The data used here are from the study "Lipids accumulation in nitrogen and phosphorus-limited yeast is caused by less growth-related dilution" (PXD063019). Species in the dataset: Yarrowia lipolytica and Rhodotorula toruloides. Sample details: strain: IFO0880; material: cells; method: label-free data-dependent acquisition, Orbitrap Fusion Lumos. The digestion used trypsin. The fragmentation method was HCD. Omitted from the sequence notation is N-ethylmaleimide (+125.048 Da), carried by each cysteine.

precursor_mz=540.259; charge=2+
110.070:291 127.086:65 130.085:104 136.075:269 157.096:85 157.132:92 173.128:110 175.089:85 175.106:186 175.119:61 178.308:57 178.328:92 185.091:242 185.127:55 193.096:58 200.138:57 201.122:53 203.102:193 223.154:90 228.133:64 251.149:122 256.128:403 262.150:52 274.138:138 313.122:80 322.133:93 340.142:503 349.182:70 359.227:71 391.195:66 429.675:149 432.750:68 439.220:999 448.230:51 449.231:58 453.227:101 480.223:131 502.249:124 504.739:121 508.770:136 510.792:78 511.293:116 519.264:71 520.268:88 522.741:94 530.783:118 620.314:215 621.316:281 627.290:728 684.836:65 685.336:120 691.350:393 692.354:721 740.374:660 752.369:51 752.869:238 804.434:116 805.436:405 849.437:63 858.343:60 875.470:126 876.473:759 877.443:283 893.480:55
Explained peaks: 175.12 y1 +R | 262.15 y2 +S | 349.18 y3 +S | 480.22 y4 +M | 627.29 y5 +F | 740.37 y6 +L | 439.22 y7 2+ +H | 504.74 y8 2+ +M | 340.14 b3 +AMH | 453.23 b4 +L | 322.13 b3-H2O | 175.09 a2 | 110.07 immonium H
Putative peptide: AMHLFMSSR
Match confidence: near certain, 99%
Mods: none; Elemental formula: C46H74N14O12S2; Theoretical neutral mass: 1078.5052 Da; Share of listed intensity explained: 33%; Bond coverage: 8 of 8; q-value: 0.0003; Order not fixed by the main ion series: none